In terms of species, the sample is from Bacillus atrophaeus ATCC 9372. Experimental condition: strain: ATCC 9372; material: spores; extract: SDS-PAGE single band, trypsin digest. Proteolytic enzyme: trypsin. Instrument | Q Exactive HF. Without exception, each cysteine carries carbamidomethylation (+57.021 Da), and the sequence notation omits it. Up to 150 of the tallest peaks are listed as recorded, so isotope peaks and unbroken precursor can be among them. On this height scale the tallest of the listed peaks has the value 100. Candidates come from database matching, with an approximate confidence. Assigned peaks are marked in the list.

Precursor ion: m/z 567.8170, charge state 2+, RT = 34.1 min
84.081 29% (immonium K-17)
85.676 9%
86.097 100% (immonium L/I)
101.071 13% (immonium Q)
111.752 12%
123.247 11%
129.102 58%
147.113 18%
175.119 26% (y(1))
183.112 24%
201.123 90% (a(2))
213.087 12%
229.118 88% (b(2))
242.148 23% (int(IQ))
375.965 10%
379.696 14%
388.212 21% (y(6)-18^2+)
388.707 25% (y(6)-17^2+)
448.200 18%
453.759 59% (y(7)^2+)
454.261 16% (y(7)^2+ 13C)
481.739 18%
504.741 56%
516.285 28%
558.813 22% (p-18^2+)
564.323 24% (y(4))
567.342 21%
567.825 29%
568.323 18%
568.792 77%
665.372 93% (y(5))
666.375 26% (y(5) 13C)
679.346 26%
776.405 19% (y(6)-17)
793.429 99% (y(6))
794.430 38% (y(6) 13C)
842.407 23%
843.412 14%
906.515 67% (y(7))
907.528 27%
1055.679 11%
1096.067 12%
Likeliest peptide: EVIQTFNKR
Probability correct: 0.99
PTMs: none
Elemental formula: C50H83N15O15
Precursor mass error: +0.1 ppm
Explained intensity: 62%
Cleavages seen: 5 of 8
Taxon: Bacillus atrophaeus
Observed mass: 1133.619 Da
Residues whose order the peaks leave open: E1-V2, F6-K8